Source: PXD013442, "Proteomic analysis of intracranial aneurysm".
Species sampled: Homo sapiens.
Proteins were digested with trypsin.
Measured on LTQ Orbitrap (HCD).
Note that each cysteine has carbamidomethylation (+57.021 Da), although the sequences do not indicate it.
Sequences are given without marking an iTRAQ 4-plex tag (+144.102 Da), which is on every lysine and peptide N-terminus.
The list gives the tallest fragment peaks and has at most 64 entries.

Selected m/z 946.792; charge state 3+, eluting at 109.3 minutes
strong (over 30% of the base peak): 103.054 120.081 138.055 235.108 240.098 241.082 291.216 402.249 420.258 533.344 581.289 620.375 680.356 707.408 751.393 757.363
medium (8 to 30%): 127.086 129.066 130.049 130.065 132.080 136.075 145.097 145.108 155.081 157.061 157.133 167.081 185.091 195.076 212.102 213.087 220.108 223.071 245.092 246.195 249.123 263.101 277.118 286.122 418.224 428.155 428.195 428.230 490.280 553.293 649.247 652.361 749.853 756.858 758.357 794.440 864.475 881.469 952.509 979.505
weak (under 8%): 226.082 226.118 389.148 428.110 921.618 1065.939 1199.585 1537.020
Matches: {"LCYVALDFEQEMATAASSSSLEK": "very strong, 99%"}
Explained intensity: 61%
Cleavages seen: 14 of 22
Neutral mass: 2837.354 Da
Order not shown by the fragments: L1-C2, F8-A15
Fragment matches:
| m/z | ion |
|---|---|
| 291.22 | y1 |
| 120.08 | imm(F) |
| 680.36 | b4 |
| 751.39 | b5 |
| 420.26 | y2 |
| 402.25 | y2-H2O |
| 620.38 | y4 |
| 581.29 | b3 |
| 707.41 | y5 |
| 235.11 | internal DF-CO |
| 533.34 | y3 |
| 881.47 | y7 |
| 864.48 | b6 |
| 794.44 | y6 |
| 979.51 | b7 |
| 418.22 | b2 |
| 652.36 | a4 |
| 952.51 | y8 |
| 277.12 | internal FE |
| 136.08 | imm(Y) |
| 553.29 | a3 |
| 145.11 | whole tag |
| 263.10 | internal DF |
| 249.12 | internal FE-CO |
| 389.15 | internal QEM |